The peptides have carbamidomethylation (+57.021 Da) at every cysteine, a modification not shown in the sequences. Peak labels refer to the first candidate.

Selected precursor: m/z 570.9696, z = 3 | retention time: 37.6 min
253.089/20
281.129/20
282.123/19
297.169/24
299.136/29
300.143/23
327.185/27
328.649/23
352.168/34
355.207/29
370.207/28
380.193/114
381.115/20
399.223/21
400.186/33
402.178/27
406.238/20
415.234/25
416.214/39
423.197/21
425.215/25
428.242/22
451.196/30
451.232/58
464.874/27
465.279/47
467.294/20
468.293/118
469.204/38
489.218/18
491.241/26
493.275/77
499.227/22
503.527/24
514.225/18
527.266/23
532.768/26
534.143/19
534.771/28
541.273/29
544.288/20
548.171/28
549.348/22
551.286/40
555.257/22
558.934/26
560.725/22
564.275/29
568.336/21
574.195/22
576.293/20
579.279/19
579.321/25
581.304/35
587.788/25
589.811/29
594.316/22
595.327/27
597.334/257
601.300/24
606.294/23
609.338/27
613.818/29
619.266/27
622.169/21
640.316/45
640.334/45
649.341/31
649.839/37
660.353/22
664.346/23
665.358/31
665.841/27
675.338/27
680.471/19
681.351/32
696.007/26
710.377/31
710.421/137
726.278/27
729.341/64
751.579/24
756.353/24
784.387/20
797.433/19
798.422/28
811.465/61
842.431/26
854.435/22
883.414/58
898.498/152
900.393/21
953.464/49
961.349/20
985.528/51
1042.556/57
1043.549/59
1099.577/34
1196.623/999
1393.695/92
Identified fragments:
355.207  y3
468.293  y4
597.334  y5
710.421  y6
811.465  y7
406.238  y7^2
898.498  y8
985.528  y9
493.275  y9^2
1042.556  y10
1099.577  y11
1196.623  y12
649.341  y13^2
579.321  y5-18
589.811  y12-18^2
640.334  y13-18^2
1393.695  y14-18
594.316  b6-18
883.414  b10-17
299.136  int(PGGS)
380.193  int(EIH)
416.214  int(TVNT)
451.232  int(EIHA)
649.839  y13^2+i
Candidate sequences: {"VTVNTPGGSSTLEIHAK": 0.99}
Calculated monoisotopic mass: 1709.8948 Da; Precursor mass error: -4.6 ppm; Share of listed intensity explained: 56%; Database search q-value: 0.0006; From protein: Uncharacterized protein (LOC109052108, A0A8C1RHT4); Location: 405-421; Neutral mass: 1709.887 Da; Stretches of unproven order: V1-N4, H15-K17

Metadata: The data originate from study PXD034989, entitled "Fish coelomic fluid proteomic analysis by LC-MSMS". The peptides result from digestion with trypsin. Spectra from timsTOF Pro.